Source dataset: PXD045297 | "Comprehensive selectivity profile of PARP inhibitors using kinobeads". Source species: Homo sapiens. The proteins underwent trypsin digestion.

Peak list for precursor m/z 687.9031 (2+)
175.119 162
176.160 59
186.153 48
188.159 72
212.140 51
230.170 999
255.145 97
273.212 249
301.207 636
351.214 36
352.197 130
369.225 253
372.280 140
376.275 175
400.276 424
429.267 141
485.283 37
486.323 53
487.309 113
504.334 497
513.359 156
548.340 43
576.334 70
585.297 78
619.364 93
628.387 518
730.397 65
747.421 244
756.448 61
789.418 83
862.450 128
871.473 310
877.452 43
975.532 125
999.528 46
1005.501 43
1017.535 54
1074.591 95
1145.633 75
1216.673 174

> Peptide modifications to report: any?
Yes (a TMT 6/10/11-plex tag on the N-terminus and a TMT 6/10/11-plex tag on K8).

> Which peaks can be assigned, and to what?
376.275 (y1 +K(+229.16)) | 504.334 (y2 +Q) | 619.364 (y3 +D) | 747.421 (y4 +Q) | 862.450 (y5 +D) | 975.532 (y6 +L) | 1074.591 (y7 +V) | 301.207 (b1 +(+229.16)-A) | 400.276 (b2 +V) | 513.359 (b3 +L) | 628.387 (b4 +D) | 756.448 (b5 +Q) | 871.473 (b6 +D) | 999.528 (b7 +Q) | 486.323 (y2-18) | 487.309 (y2-17) | 730.397 (y4-17) | 273.212 (a1) | 372.280 (a2) | 230.170 (cleaved tag)

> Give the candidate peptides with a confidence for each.
(+229.16)-AVLDQDQK(+229.16)
Posterior probability: 0.99

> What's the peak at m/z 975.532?
Assignment for m/z 975.532: y6, i.e. the last 6 residues (LDQDQK), charge 1+.

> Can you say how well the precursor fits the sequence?
Calculated m/z: 687.9033; error: -0.3 ppm.